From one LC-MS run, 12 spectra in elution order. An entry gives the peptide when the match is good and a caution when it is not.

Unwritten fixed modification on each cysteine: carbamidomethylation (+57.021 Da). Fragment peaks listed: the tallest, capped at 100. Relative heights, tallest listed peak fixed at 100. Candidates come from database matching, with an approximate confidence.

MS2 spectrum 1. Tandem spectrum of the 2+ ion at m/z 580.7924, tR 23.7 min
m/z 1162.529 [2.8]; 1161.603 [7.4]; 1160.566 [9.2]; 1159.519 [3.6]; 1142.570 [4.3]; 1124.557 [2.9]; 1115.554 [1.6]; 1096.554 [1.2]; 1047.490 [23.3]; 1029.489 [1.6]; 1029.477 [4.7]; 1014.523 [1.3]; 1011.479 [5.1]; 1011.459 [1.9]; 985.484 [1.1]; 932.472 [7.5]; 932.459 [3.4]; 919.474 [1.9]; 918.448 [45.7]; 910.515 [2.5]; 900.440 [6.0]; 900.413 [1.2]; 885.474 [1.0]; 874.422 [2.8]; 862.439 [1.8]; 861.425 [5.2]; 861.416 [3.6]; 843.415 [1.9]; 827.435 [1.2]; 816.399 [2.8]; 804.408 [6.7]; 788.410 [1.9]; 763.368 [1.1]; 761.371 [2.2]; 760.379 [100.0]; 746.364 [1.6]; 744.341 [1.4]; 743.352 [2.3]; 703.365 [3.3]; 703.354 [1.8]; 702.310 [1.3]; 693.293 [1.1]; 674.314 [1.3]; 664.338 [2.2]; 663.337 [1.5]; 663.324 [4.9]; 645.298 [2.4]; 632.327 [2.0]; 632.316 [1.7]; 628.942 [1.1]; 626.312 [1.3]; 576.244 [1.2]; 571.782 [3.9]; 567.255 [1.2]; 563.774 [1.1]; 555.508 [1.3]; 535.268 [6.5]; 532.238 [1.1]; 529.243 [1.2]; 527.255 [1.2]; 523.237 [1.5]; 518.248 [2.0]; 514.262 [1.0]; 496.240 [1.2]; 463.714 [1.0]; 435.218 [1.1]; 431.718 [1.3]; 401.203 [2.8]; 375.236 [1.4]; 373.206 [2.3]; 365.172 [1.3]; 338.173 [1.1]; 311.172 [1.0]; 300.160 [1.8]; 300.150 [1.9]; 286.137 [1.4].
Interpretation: IDGATAEELNK (prob. 99%)
PTMs: none
Matched intensity: 16%
Bond coverage: 7 of 10
Order not fixed by the main ion series: E7-L9, N10-K11
Interpreted peaks: 286.137 b3, 571.782 precursor-H2O 2+, 632.327 y5, 703.365 y6, 804.408 y7, 900.440 b9, 932.472 y9, 1029.489 y10-H2O, 1047.490 y10

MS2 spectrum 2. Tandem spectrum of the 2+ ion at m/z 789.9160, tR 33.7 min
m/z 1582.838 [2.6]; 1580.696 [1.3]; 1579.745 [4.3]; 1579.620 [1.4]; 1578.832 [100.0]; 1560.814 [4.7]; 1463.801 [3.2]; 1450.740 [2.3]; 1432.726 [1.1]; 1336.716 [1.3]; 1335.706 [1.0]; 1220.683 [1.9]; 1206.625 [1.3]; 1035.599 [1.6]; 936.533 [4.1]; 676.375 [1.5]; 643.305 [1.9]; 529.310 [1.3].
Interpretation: DKDGQVFLFRPEK (prob. 90%)
PTMs: none
Matched intensity: 88%
Bond coverage: 9 of 12
Order not fixed by the main ion series: G4-Q5, F7-L8, P11-E12
Interpreted peaks: 529.310 y4, 643.305 b6, 676.375 y5, 936.533 y7, 1035.599 y8, 1206.625 b10, 1220.683 y10, 1335.706 y11, 1336.716 y11 isotope, 1432.726 b12, 1463.801 y12, 1578.832 precursor

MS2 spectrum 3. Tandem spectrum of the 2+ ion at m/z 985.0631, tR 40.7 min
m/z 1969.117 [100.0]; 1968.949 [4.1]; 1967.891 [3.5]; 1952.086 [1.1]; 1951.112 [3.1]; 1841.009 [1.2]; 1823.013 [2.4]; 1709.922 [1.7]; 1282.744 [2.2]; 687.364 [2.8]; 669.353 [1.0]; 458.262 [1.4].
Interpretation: KTEVTQPSIFIHSVAALK (prob. 90%)
PTMs: none
Matched intensity: 90%
Bond coverage: 5 of 17
Order not fixed by the main ion series: T2-V4, T5-Q6, P7-A16
Interpreted peaks: 458.262 b4, 669.353 b6-H2O, 687.364 b6, 1282.744 y12, 1709.922 b16, 1823.013 b17, 1841.009 y17, 1969.117 precursor

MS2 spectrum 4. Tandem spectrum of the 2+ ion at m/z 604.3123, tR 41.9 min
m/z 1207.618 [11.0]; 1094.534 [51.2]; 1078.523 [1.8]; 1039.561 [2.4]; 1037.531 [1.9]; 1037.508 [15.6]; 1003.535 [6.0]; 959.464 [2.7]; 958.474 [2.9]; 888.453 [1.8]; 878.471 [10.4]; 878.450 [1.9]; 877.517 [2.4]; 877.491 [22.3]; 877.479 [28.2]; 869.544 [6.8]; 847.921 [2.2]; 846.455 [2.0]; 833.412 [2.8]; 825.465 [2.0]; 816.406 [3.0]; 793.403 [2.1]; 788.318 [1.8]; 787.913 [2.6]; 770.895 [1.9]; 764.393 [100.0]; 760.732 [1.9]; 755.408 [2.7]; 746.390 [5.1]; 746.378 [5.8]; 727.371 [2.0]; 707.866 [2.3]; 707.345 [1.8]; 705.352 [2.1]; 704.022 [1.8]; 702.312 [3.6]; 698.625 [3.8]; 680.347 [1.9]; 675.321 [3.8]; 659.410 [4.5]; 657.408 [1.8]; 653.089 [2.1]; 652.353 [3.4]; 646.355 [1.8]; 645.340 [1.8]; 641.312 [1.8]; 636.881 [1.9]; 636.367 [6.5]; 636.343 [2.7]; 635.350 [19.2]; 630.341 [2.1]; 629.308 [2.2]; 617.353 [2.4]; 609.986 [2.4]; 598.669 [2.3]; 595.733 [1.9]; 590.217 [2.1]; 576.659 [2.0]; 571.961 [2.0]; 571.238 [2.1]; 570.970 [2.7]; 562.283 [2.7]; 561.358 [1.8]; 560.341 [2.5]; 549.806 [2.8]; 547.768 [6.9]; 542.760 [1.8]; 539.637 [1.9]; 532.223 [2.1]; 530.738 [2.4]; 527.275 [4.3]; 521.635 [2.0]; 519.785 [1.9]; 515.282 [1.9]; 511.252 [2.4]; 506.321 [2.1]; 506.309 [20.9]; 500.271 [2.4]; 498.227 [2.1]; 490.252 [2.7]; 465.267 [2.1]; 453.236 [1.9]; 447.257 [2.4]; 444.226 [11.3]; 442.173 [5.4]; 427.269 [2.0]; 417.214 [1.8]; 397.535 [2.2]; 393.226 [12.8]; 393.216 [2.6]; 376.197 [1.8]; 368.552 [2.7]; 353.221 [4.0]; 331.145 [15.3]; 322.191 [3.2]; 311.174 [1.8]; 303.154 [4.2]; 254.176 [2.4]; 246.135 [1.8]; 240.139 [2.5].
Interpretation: IGCIEEIAFR (prob. 99%)
PTMs: only the fixed ones
Matched intensity: 56%
Bond coverage: 8 of 9
Order not fixed by the main ion series: F9-R10
Interpreted peaks: 322.191 y2, 331.145 b3, 376.197 y3-NH3, 393.226 y3, 444.226 b4, 506.309 y4, 547.768 y9 2+, 635.350 y5, 702.312 b6, 746.378 y6-H2O, 764.393 y6, 877.479 y7, 1037.508 y8, 1094.534 y9, 1207.618 precursor

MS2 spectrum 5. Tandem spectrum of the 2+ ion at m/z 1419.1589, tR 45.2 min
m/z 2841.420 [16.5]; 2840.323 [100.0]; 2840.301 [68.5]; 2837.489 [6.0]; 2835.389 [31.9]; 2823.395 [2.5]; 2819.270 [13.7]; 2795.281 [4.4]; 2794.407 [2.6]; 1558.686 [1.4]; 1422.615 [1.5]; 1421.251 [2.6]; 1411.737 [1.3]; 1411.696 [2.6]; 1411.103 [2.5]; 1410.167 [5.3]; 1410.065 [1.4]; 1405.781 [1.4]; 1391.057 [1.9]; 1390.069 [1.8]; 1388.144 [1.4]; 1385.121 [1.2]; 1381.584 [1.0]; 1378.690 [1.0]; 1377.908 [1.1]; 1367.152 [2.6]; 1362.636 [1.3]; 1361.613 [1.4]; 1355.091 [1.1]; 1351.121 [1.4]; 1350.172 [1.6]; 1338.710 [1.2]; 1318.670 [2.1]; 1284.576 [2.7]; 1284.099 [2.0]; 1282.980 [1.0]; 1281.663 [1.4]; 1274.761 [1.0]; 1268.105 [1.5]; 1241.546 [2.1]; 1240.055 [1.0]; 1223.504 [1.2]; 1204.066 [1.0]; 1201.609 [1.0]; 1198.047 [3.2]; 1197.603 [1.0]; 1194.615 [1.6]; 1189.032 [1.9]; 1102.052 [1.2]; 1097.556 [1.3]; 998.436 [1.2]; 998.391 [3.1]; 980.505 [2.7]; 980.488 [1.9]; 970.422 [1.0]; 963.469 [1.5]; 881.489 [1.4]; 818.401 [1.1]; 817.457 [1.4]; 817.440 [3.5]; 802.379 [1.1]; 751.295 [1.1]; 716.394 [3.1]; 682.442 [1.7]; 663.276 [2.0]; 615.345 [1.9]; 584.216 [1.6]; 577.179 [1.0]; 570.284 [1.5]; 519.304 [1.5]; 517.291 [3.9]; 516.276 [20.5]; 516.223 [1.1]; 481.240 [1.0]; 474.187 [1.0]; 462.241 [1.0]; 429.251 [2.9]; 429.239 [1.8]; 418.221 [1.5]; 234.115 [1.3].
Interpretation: SALSSGCGYDIM[Oxidation]ALNSVDYTTVSPNAK (prob. 45%); SAISSGCGYDIM[Oxidation]ALNSVDYTTVSPNAK (prob. 45%)
Interpreted peaks for the first candidate: 429.251 y4, 516.276 y5, 615.345 y6, 663.276 b7, 716.394 y7, 817.440 y8, 963.469 y9-NH3, 980.505 y9, 998.391 b10, 1240.055 y23 2+

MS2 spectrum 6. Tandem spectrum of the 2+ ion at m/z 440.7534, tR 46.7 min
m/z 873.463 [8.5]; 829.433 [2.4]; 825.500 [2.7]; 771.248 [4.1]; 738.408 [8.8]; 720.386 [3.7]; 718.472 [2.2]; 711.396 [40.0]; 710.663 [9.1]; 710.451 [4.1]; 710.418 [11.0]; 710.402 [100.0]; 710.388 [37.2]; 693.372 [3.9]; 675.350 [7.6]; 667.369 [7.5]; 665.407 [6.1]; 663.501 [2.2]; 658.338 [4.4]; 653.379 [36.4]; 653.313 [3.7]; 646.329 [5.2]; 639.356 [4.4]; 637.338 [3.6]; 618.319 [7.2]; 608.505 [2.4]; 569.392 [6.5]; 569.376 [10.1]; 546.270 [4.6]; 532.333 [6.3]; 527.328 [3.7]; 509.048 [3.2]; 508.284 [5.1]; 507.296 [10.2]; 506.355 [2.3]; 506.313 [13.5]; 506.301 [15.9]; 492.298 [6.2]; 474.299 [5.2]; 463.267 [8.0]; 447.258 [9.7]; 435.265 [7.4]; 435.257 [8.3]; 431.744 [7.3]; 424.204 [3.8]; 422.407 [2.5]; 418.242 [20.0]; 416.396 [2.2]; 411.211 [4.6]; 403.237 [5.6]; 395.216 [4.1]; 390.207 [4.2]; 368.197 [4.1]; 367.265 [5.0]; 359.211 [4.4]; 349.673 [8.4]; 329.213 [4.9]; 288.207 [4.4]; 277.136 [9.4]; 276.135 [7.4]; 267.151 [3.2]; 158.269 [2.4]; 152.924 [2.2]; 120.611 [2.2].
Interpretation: GIGFAFIR (prob. 90%)
PTMs: none
Matched intensity: 35%
Bond coverage: 5 of 7
Order not fixed by the main ion series: G1-I2, I7-R8
Interpreted peaks: 276.135 int(GFA), 288.207 y2, 418.242 y3-NH3, 431.744 precursor-H2O 2+, 435.265 y3, 506.313 y4, 653.379 y5, 693.372 y6-NH3, 710.402 y6

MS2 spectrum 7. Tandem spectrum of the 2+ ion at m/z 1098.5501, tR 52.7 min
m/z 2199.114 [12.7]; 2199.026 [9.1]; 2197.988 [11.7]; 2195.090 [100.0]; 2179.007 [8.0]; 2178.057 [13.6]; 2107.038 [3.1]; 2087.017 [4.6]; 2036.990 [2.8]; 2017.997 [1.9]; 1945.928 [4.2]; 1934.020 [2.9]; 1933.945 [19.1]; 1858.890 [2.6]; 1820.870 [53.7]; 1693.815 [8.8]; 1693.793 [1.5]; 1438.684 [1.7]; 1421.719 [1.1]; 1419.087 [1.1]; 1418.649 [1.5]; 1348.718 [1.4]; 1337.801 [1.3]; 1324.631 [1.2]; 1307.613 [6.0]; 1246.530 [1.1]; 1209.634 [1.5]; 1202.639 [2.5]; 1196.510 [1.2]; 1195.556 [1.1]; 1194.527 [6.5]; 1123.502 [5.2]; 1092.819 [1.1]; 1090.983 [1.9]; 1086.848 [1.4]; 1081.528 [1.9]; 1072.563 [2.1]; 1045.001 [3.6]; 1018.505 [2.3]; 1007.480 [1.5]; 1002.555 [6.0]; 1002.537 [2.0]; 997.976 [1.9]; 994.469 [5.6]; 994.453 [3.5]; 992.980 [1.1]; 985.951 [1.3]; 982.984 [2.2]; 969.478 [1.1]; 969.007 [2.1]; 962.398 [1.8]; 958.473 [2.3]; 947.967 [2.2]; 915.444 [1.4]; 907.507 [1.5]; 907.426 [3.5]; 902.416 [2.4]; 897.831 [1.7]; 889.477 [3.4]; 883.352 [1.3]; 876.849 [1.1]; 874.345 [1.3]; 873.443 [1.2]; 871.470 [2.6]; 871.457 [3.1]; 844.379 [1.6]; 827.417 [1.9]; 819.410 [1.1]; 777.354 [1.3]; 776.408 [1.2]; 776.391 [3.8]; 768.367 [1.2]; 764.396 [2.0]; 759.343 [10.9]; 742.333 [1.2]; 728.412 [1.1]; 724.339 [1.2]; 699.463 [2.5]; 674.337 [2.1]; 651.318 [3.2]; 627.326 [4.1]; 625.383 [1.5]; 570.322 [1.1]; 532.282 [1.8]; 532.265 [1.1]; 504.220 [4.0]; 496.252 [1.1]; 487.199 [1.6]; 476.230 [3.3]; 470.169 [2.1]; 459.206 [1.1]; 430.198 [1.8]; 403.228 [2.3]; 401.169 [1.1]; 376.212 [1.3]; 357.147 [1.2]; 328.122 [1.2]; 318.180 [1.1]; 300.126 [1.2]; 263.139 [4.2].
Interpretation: VYLPSDTIIAESFNNEVER (prob. 99%)
PTMs: none
Matched intensity: 30%
Bond coverage: 10 of 18
Order not fixed by the main ion series: V1-Y2, P4-T7, F13-N15, V17-R19
Interpreted peaks: 263.139 b2, 401.169 int(PSDT), 403.228 y3, 532.265 y4, 742.333 y6-H2O, 776.391 b7, 871.457 b8-H2O, 889.477 b8, 902.416 y16-NH3 2+, 907.426 y7, 958.473 y17-H2O 2+, 994.453 y8, 1002.555 b9, 1123.502 y9, 1194.527 y10, 1202.639 b11, 1307.613 y11, 1820.870 y16, 1933.945 y17

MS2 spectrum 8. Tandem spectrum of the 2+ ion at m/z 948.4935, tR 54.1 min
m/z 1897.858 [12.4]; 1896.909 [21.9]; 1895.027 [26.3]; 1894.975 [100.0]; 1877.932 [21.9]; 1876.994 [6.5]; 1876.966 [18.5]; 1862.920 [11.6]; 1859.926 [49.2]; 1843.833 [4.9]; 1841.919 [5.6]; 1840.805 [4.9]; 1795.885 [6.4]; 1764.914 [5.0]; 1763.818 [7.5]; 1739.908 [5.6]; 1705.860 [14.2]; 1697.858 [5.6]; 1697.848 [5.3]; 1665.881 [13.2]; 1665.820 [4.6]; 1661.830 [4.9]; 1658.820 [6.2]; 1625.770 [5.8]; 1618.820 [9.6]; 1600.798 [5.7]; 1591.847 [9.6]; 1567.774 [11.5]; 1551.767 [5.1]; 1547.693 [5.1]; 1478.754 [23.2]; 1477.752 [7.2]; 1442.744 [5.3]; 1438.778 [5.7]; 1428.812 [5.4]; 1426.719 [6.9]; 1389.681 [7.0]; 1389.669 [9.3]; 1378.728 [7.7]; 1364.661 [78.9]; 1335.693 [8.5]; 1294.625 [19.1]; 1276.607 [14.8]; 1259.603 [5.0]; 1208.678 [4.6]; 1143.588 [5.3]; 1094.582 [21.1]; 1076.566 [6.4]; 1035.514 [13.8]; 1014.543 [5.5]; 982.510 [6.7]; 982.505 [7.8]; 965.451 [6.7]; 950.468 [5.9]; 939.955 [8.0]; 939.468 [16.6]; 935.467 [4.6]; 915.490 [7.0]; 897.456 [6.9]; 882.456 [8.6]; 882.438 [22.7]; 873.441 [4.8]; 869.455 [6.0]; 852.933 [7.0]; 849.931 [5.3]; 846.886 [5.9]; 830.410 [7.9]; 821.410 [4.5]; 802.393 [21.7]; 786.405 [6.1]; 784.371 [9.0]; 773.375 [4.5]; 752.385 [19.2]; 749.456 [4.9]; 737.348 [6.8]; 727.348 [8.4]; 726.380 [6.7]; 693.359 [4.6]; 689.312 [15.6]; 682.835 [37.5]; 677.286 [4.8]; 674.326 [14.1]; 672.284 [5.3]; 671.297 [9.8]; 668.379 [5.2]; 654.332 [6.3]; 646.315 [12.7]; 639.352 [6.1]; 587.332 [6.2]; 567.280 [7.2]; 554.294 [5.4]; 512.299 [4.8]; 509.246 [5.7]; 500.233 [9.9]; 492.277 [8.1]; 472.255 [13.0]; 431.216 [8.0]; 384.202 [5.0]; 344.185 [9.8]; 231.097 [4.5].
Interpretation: TEISSGNILVENFTFPK (prob. 99%)
PTMs: none
Matched intensity: 20%
Bond coverage: 11 of 16
Order not fixed by the main ion series: T1-E2, G6-N7, T14-K17
Interpreted peaks: 231.097 b2, 344.185 b3, 431.216 b4, 492.277 y4, 500.233 b5-H2O, 639.352 y5, 671.297 b7-H2O, 672.284 b7-NH3, 689.312 b7, 784.371 b8-H2O, 802.393 b8, 882.438 y7, 897.456 b9-H2O, 915.490 b9, 939.468 precursor-H2O 2+, 1014.543 b10, 1076.566 y9-H2O, 1094.582 y9, 1143.588 b11, 1378.728 y12, 1665.881 y15
Likely also present: TYAAM[Oxidation]RPSATLNAIIDGI, charge 2, m/z 947.49; its peaks: 965.451 b9, 1364.661 b13, 1477.752 b14, 1705.860 b16

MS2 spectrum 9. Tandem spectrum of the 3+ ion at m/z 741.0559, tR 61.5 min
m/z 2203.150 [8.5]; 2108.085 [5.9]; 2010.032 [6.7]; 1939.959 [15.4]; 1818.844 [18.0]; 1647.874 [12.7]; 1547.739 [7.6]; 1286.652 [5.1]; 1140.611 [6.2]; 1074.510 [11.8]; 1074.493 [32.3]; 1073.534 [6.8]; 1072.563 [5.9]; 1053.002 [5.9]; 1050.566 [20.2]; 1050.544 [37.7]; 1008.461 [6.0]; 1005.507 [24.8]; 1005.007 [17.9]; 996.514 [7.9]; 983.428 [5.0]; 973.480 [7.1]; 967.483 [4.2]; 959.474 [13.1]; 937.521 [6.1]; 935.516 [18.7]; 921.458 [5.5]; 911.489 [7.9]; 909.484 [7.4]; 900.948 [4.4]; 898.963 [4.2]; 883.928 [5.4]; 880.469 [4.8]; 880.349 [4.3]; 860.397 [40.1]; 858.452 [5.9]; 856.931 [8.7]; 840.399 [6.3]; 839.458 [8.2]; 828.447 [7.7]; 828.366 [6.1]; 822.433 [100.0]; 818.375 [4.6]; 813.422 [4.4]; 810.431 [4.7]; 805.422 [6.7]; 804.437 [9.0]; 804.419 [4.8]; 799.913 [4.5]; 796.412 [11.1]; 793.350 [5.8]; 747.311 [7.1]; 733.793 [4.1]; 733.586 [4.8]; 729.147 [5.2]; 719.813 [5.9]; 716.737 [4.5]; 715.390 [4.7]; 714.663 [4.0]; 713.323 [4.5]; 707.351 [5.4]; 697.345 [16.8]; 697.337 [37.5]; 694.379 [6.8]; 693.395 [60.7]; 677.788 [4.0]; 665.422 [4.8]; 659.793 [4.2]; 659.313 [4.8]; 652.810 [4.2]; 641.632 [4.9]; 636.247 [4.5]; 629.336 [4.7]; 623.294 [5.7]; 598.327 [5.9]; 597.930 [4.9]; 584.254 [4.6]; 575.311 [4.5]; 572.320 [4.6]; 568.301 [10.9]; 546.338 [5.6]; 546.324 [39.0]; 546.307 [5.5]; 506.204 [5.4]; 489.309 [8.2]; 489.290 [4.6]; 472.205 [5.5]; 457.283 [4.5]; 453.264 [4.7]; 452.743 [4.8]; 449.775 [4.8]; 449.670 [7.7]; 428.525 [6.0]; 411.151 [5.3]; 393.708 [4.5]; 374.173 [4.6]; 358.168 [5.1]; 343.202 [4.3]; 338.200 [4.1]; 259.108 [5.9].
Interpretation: VIPIIEDEYVDIEFGTGALK (prob. 90%)
PTMs: none
Matched intensity: 38%
Bond coverage: 9 of 19
Order not fixed by the main ion series: V1-I2, P3-E6, D7-E8, G15-K20
Interpreted peaks: 546.324 y6, 568.301 int(PIIED), 575.311 y11 2+, 665.422 b6, 693.395 y7, 697.337 int(PIIEDE), 804.419 y8-H2O, 822.433 y8, 909.484 b8, 935.516 y9, 1005.007 y18 2+, 1005.507 y18 2+ isotope, 1050.544 y10, 1072.563 b9, 1286.652 b11

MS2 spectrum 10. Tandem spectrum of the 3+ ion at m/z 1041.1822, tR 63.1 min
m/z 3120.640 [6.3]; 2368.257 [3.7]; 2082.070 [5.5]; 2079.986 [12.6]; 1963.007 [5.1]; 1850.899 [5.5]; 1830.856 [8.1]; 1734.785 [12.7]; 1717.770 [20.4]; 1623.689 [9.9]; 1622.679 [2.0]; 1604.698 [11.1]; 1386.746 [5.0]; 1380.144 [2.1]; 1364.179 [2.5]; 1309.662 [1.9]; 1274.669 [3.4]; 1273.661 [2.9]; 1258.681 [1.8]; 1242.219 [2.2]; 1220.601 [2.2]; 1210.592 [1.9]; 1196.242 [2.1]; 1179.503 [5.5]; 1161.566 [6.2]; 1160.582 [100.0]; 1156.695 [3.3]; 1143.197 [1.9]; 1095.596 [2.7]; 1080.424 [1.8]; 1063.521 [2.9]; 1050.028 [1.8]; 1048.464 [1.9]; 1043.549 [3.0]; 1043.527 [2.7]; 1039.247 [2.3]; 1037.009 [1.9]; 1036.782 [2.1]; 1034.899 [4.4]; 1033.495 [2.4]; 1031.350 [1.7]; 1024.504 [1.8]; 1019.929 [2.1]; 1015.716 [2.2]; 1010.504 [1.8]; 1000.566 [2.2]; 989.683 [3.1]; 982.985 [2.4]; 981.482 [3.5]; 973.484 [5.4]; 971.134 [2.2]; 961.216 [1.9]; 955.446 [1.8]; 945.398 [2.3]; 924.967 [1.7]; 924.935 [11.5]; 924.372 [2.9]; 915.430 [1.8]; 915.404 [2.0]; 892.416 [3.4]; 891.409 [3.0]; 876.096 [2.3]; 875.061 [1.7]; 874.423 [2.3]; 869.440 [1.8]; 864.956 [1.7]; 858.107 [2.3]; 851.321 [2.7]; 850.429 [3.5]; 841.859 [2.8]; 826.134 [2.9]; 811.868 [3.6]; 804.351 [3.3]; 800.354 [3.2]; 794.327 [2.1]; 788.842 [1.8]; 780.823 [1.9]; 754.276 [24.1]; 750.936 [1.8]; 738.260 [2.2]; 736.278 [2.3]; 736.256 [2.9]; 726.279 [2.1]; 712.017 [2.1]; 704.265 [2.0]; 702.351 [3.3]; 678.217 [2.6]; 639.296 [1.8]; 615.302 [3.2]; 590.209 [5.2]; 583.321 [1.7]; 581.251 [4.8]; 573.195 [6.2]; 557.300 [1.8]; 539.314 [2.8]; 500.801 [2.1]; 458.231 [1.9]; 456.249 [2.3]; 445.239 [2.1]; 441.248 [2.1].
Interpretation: EAM[Oxidation]NEYPASAVIENSLIIPPCFIGENVK (prob. 90%)
PTMs: oxidation on M3
Matched intensity: 45%
Bond coverage: 9 of 27
Order not fixed by the main ion series: E1-Y6, A8-A10, I12-S15, P20-K28
Interpreted peaks: 573.195 b5-H2O, 726.279 a6, 736.256 b6-H2O, 754.276 b6, 851.321 b7, 945.398 b9-CH4SO, 1063.521 y9, 1080.424 b10, 1160.582 y10, 1179.503 b11, 1273.661 y11, 1274.669 y11 isotope, 1386.746 y12, 1604.698 b15-H2O, 1622.679 b15, 1717.770 b16-H2O, 1830.856 b17-H2O, 2368.257 y22

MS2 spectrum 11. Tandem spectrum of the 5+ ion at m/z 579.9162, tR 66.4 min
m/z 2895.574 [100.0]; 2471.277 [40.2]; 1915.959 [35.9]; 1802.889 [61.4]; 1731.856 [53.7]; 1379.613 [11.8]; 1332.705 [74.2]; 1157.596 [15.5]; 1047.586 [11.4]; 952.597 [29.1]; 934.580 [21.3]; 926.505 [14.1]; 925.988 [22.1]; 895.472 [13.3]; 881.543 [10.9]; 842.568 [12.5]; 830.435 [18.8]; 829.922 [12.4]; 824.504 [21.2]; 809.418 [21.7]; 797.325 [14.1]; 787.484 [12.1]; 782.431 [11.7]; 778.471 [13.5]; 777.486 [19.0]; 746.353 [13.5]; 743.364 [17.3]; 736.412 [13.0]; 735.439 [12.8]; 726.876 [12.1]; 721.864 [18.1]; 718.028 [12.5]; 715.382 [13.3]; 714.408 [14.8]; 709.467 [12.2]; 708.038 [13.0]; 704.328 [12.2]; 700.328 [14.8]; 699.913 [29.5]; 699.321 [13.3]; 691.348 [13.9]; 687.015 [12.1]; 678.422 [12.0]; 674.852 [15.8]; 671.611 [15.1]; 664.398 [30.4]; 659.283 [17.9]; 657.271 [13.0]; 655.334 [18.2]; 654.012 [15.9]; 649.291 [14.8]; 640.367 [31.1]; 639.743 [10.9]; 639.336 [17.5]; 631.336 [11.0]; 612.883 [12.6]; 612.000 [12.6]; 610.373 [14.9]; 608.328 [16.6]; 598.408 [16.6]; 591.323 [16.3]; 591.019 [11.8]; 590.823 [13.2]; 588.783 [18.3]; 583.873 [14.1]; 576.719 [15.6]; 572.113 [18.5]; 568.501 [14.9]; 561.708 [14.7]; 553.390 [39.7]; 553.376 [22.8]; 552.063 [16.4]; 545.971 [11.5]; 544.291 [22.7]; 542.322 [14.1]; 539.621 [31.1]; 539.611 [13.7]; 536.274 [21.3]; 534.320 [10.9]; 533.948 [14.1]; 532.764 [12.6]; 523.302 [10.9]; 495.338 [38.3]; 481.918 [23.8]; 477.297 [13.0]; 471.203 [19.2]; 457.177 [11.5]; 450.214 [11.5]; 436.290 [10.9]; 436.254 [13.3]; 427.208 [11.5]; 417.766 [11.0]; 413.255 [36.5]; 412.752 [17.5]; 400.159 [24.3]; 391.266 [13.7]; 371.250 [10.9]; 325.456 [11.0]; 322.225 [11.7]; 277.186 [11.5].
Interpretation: TIRPLKDGVIADFHASEHMIKEFIK (prob. 99%)
PTMs: none
Matched intensity: 32%
Bond coverage: 12 of 24
Order not fixed by the main ion series: T1-K6, G8-V9, F13-H14, S16-E17, H18-M19, K21-E22, F23-K25
Interpreted peaks: 400.159 int(DFH), 412.752 b7 2+, 495.338 int(RPLK), 523.302 y8 2+, 539.611 y13 3+, 631.336 y10 2+, 639.336 y16 3+, 640.367 b12 2+, 664.398 y5, 691.348 y18 3+, 709.467 b6, 726.876 y12-NH3 2+, 777.486 y6, 782.431 b14 2+, 824.504 b7, 830.435 b22 3+, 925.988 b17 2+, 1157.596 y9-NH3, 1332.705 y11, 1731.856 y14, 1802.889 y15, 1915.959 y16, 2471.277 b22-H2O

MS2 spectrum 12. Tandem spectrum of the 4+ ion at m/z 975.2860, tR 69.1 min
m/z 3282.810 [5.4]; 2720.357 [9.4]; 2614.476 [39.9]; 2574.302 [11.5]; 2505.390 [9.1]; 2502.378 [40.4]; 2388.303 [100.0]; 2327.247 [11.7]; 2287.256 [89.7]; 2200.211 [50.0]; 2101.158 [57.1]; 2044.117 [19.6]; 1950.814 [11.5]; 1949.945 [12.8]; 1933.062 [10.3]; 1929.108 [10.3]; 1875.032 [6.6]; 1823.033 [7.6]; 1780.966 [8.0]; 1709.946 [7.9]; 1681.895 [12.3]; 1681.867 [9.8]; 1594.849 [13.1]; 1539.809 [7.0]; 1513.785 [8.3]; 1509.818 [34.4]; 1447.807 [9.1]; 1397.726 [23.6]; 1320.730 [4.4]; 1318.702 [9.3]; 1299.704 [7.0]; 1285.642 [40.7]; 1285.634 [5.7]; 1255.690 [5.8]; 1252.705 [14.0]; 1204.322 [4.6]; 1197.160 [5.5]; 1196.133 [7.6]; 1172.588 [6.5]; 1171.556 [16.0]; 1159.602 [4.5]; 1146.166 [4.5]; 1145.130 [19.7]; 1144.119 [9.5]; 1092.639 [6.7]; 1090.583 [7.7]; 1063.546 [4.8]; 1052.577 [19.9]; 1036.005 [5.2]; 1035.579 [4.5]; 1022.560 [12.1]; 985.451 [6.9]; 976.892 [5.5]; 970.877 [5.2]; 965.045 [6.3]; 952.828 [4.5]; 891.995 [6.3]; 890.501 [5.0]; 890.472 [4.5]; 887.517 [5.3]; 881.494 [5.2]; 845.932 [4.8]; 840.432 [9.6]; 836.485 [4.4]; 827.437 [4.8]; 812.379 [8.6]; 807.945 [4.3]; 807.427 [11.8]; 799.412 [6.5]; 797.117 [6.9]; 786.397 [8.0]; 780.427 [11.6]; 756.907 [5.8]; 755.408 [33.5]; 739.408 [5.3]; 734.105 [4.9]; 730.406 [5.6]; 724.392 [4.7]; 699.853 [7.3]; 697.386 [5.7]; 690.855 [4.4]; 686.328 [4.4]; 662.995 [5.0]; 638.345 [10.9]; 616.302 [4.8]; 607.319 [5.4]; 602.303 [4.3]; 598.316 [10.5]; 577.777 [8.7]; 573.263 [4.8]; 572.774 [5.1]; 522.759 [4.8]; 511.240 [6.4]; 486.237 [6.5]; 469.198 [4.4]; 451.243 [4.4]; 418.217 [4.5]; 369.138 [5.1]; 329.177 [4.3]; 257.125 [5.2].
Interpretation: NAATQLGVSEAELLLTSVGDGVTILKPEFQNILTEVK (prob. 90%)
PTMs: none
Matched intensity: 45%
Bond coverage: 13 of 36
Order not fixed by the main ion series: N1-A3, T4-Q5, L6-V8, S9-E12, G21-T23, I24-K37
Interpreted peaks: 257.125 b3, 469.198 b5-NH3, 486.237 b5, 755.408 b8, 836.485 y14 2+, 965.045 y17 2+, 1022.560 y18 2+, 1144.119 y21 2+, 1171.556 b12, 1299.704 y11-H2O, 1397.726 b14, 1594.849 b16-NH3, 1681.867 b17-NH3, 1780.966 b18-NH3, 1929.108 y17, 2044.117 y18, 2101.158 y19, 2200.211 y20, 2287.256 y21, 2388.303 y22, 2614.476 y24, 3282.810 y31-NH3

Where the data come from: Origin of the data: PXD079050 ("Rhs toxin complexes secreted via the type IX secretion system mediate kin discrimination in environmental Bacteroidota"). Organism(s): Chryseobacterium nematophagum. Sample details: material: culture supernatant (secreted proteins); time: overnight culture; extract: TCA precipitation. Protein digestion was performed with trypsin. Measured on timsTOF HT.